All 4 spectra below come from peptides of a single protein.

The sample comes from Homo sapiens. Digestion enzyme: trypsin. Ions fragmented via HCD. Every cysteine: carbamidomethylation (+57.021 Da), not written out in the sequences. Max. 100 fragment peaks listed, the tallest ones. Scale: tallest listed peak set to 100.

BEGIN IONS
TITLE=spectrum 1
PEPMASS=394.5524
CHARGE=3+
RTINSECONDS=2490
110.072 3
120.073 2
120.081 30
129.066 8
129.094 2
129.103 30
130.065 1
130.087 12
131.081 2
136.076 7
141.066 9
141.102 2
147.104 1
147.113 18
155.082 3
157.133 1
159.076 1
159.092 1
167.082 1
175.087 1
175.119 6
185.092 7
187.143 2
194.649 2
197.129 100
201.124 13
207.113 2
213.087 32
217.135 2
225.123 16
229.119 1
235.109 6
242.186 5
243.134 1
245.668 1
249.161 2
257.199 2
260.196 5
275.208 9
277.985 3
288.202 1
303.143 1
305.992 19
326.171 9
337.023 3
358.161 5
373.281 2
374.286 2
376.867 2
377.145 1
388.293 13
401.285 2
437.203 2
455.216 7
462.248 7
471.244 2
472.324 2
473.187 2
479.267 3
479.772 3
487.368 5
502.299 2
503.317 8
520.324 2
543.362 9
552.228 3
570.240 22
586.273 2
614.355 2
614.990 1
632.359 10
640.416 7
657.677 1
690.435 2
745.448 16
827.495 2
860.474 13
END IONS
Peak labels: 147.113 [y1], 275.208 [y2], 388.293 [y3], 194.649 [y3 2+], 503.317 [y4], 632.359 [y5], 745.448 [y6], 860.474 [y7], 479.267 [y8 2+], 225.123 [b2], 437.203 [b4], 129.103 [y1-H2O], 130.087 [y1-NH3], 257.199 [y2-H2O], 614.355 [y5-H2O], 207.113 [b2-H2O], 197.129 [a2], 185.092 [internal PD-CO], 201.124 [internal DL-CO], 213.087 [internal PD], 229.119 [internal DL], 242.186 [internal LK], 243.134 [internal LE], 326.171 [internal LPD], 358.161 [internal DLE], 455.216 [internal PDLE], 471.244 [internal LEDL], 473.187 [internal DLED], 570.240 [internal PDLED], 479.772 [y8 2+ isotope]
Best match: [-17.0265]-QLPDLEDLKK
Assignment confidence: confident, 99%
Runners-up: n/a

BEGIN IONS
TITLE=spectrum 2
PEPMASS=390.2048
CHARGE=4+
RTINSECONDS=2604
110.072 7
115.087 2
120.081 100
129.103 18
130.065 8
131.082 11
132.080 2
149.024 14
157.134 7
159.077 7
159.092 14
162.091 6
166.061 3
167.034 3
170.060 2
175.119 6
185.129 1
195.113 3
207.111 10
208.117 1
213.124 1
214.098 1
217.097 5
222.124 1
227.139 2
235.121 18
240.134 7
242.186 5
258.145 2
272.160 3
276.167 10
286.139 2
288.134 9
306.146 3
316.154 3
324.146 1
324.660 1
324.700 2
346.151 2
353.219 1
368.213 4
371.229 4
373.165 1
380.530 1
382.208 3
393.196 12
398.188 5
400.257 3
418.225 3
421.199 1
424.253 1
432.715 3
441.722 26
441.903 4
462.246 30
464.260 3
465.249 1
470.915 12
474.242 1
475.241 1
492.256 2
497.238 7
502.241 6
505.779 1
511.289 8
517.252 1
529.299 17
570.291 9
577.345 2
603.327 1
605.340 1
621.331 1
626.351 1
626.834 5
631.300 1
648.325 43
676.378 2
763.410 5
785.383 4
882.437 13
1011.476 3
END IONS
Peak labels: 175.119 [y1], 276.167 [y2], 462.246 [y3], 648.325 [y4], 785.383 [y5], 393.196 [y5 2+], 882.437 [y6], 441.722 [y6 2+], 1011.476 [y7], 570.291 [y8 2+], 380.530 [y8 3+], 626.834 [y9 2+], 418.225 [y9 3+], 441.903 [y10 3+], 470.915 [y11 3+], 306.146 [b3], 631.300 [y4-NH3], 316.154 [y4-NH3 2+], 432.715 [y6-H2O 2+], 497.238 [y7-H2O 2+], 217.097 [b2-H2O], 288.134 [b3-H2O], 207.111 [a2], 131.082 [internal SA-CO], 157.134 [internal AI-CO], 159.077 [internal SA], 185.129 [internal AI], 235.121 [internal PH], 240.134 [internal KE-H2O], 242.186 [internal IK], 258.145 [internal KE], 272.160 [internal SAI], 324.146 [internal HW], 353.219 [internal IKE-H2O], 371.229 [internal IKE], 373.165 [internal WW], 400.257 [internal SAIK], 421.199 [internal PHW], 492.256 [internal KEPH], 110.072 [imm. H], 120.081 [imm. F], 159.092 [imm. W]
Best match: FSAIKEPHWWTR
Assignment confidence: confident, 99%
Runners-up: n/a

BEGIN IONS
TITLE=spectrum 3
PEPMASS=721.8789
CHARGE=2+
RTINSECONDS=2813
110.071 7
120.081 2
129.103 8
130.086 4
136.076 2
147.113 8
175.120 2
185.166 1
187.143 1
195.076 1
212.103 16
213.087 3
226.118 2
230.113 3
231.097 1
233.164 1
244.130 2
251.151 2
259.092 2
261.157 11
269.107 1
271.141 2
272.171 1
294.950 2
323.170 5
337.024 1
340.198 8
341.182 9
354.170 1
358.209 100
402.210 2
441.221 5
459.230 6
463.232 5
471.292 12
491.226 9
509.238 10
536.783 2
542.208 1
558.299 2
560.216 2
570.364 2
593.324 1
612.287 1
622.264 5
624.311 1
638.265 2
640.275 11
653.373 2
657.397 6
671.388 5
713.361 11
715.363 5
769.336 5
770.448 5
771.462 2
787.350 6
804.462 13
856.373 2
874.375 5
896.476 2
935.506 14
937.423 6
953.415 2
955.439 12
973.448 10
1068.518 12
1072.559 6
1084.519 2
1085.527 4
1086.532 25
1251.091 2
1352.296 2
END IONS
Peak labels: 147.113 [y1], 261.157 [y2], 358.209 [y3], 471.292 [y4], 570.364 [y5], 657.397 [y6], 804.462 [y7], 935.506 [y8], 1072.559 [y9], 536.783 [y9 2+], 593.324 [y10 2+], 1085.527 [b9], 129.103 [y1-H2O], 130.086 [y1-NH3], 244.130 [y2-NH3], 340.198 [y3-H2O], 341.182 [y3-NH3], 354.170 [b3-NH3], 491.226 [b4-NH3], 622.264 [b5-NH3], 769.336 [b6-NH3], 856.373 [b7-NH3], 955.439 [b8-NH3], 1068.518 [b9-NH3], 230.113 [a2], 713.361 [p-NH3 2+], 212.103 [internal PN], 251.151 [internal LH], 269.107 [internal HM], 110.071 [imm. H], 120.081 [imm. F]
Best match: QELHMFSVIPNK
Assignment confidence: confident, 99%
Runners-up: n/a

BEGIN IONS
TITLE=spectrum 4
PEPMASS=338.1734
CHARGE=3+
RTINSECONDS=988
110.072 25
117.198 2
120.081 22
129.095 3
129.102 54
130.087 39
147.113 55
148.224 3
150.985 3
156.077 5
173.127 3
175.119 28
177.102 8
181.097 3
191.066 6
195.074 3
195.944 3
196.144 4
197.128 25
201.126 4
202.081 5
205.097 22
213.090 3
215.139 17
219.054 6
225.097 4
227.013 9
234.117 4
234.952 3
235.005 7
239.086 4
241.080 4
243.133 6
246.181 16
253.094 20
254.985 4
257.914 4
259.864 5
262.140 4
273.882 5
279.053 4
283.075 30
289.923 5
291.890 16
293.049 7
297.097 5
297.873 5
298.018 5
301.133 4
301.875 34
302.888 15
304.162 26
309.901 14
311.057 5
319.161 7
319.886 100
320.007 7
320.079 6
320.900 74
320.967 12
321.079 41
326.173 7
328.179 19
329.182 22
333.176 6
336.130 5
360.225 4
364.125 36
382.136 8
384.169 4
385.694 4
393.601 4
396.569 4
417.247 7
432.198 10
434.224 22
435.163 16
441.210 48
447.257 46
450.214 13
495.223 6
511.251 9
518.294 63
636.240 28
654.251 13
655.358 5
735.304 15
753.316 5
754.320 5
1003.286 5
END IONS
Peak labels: 147.113 [y1], 246.181 [y2], 360.225 [y3], 447.257 [y4], 518.294 [y5], 655.358 [y6], 328.179 [y6 2+], 385.694 [y7 2+], 450.214 [y8 2+], 243.133 [b2], 495.223 [b4], 384.169 [b7 2+], 129.102 [y1-H2O], 130.087 [y1-NH3], 441.210 [y8-H2O 2+], 215.139 [a2], 364.125 [internal EDH-H2O], 382.136 [internal EDH], 110.072 [imm. H]
Best match: LEDHASNVK
Assignment confidence: confident, 99%
Runners-up: n/a

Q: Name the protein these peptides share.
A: Carbohydrate sulfotransferase 15 (CHST15, Q7LFX5).

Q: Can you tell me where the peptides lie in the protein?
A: QLPDLEDLKK (169-178), QELHMFSVIPNK (179-190), FSAIKEPHWWTR (281-292), LEDHASNVK (478-486).

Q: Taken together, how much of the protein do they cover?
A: Of 561 residues, they cover 43 (8%).